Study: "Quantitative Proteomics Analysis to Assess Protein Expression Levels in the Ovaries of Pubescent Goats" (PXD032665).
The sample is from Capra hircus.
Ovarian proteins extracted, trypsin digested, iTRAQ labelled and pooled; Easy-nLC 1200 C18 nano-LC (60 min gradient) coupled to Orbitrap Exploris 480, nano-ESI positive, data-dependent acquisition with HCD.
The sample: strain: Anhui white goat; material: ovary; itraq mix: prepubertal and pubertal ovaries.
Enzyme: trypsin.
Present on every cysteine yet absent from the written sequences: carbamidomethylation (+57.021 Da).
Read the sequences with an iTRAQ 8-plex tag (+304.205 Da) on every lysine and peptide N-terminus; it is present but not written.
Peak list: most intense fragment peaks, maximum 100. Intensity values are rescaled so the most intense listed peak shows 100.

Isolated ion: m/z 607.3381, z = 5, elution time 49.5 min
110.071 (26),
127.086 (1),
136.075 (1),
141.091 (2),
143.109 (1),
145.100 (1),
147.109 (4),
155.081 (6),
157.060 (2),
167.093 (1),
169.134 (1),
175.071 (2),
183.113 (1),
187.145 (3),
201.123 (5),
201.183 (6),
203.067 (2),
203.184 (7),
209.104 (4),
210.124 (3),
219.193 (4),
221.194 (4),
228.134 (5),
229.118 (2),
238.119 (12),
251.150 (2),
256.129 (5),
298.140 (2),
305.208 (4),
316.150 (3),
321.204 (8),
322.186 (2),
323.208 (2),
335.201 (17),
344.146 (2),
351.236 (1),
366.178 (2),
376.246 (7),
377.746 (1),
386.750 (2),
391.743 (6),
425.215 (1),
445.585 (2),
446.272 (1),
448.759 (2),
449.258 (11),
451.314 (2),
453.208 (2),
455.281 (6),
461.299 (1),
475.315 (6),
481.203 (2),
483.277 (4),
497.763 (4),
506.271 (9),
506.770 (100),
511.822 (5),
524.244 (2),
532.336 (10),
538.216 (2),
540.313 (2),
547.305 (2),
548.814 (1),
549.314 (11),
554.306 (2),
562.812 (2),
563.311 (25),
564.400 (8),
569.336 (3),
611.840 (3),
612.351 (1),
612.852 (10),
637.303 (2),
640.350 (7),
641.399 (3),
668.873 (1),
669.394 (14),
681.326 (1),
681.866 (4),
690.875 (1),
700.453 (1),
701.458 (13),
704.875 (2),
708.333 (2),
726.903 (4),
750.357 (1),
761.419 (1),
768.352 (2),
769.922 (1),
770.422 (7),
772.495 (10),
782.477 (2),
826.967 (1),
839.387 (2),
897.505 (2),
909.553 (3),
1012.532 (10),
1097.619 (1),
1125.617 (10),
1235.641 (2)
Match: AVGHLDDLPGTLSDLSDLHAHKL (confidence 99%)
Elemental formula: C120[13C]14H218N36[15N]2O41
Theoretical neutral mass: 3031.6552 Da
Error: -0.4 ppm
Bonds covered: 20 of 22
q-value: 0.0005
Neutral mass: 3031.654 Da
Termini: one end was not made by the enzyme
Assignments:
506.770  b7 2+
110.071  imm(H)
563.311  b8 2+
335.201  b4 2+
669.394  b4
701.458  y3
238.119  internal-PGT-H2O
449.258  b6 2+
532.336  b3
1012.532  b7
1125.617  b8
772.495  y4
612.852  y8 2+
564.400  y2
376.246  b1
770.422  y11 2+
640.350  b10 2+
155.081  internal-PG
391.743  b5 2+
475.315  b2
455.281  y5 2+
511.822  y6 2+
201.123  internal-LS
256.129  internal-PGT
497.763  b7-H2O 2+
726.903  y10 2+
681.866  b11-H2O 2+
209.104  internal-HA
909.553  y5
641.399  a4
316.150  internal-LSD
569.336  y7 2+
611.840  b9 2+
251.150  internal-HL
203.067  internal-SD
298.140  internal-LSD-H2O
453.208  internal-SDLH
344.146  internal-LDD
322.186  internal-LHA
229.118  internal-LD
782.477  b5
175.071  internal-SD-CO
386.750  y4 2+
481.203  internal-HLDD
366.178  internal-HLD
554.306  b8-H2O 2+
897.505  b6
761.419  y11-H2O 2+
826.967  y12 2+
690.875  b11 2+
127.086  internal-PG-CO
183.113  internal-LS-H2O
351.236  y3 2+
1097.619  a8